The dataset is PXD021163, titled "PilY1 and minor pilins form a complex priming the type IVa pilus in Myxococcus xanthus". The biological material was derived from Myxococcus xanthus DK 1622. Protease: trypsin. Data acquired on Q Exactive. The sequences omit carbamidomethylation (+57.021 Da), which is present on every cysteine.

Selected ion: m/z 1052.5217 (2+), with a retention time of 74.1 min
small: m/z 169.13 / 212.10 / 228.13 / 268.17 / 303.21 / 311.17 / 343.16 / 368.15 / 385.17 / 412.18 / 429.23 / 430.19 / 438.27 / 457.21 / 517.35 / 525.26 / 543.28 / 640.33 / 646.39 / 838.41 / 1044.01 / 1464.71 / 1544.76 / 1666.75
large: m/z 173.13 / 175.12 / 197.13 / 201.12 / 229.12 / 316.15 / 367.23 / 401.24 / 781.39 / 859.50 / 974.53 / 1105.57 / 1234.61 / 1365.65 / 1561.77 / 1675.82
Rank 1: SIDINPVMEMDNVETIKR (secure)
Monoisotopic mass: 2103.0340 Da; Precursor error: -2.5 ppm; Backbone bonds with an ion: 14 of 17; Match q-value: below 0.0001; Source protein: Transcriptional regulator, LysR family (MXAN_1402, Q1DCG4); Location: 212-229; Precursor neutral mass: 2103.029 Da
Fragment ions: int(PV-CO) at 169.13 | a(2) at 173.13 | y(1) at 175.12 | int(PV) at 197.13 | b(2) at 201.12 | int(NP) at 212.10 | int(IN) at 228.13 | int(ID) at 229.12 | y(2) at 303.21 | int(NPV) at 311.17 | b(3) at 316.15 | int(DIN) at 343.16 | a(4) at 401.24 | b(4) at 429.23 | int(PVME) at 457.21 | y(4) at 517.35 | b(5)-H2O at 525.26 | b(5) at 543.28 | b(6) at 640.33 | y(5) at 646.39 | y(13) 2+ at 781.39 | y(14) 2+ at 838.41 | y(7) at 859.50 | y(8) at 974.53 | parent-NH3 2+ at 1044.01 | y(9) at 1105.57 | y(10) at 1234.61 | y(11) at 1365.65 | y(12) at 1464.71 | y(13)-NH3 at 1544.76 | y(13) at 1561.77 | y(14) at 1675.82